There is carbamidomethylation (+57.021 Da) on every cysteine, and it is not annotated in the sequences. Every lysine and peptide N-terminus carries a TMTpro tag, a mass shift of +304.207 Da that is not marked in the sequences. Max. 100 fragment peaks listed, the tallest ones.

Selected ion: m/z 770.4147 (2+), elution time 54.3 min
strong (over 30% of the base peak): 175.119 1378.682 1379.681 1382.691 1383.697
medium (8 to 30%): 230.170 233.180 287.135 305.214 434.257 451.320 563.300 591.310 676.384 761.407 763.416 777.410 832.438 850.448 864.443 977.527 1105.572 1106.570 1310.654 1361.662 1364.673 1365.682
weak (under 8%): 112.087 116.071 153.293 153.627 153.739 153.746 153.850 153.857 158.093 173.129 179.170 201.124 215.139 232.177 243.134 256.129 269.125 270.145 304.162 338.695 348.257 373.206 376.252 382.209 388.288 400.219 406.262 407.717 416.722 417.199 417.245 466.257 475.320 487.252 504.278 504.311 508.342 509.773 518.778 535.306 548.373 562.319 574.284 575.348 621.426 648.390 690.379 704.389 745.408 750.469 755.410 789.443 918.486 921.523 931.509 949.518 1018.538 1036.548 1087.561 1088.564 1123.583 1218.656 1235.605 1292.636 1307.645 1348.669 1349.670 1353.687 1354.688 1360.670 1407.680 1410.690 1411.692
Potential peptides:
1. EQ(+0.98)LSSVSSLER (prob. 50%)
2. EQ(+0.98)LSSVSSIER (prob. 50%)
Measured neutral mass: 1538.815 Da
Peak annotations (best match): 175.119: y1; 304.162: y2; 417.245: y3; 504.278: y4; 591.310: y5; 690.379: y6; 777.410: y7; 864.443: y8; 977.527: y9; 1106.570: y10; 434.257: b1; 563.300: b2; 676.384: b3; 763.416: b4; 850.448: b5; 949.518: b6; 1036.548: b7; 1123.583: b8; 158.093: y1-17; 287.135: y2-17; 400.219: y3-17; 487.252: y4-17; 574.284: y5-17; 1088.564: y10-18; 745.408: b4-18; 832.438: b5-18; 931.509: b6-18; 1018.538: b7-18; 1105.572: b8-18; 1218.656: b9-18; 1348.669: b10-17; 406.262: a1; 535.306: a2; 648.390: a3; 921.523: a6; 761.407: parent-18^2; 173.129: internal LS-28; 201.124: internal LS; 215.139: internal Q(+0.98)L-28; 243.134: internal Q(+0.98)L; 417.199: internal Q(+0.98)LSS; 112.087: Imm-R-17; 305.214: intact tag; 1349.670: b10-17 13C

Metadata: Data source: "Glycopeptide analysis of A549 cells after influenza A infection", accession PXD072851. Conditions of this sample: organism: Homo sapiens; influenza A virus; strain: A549; material: cells; fraction: F14. enzyme=trypsin. Fragmentation | HCD.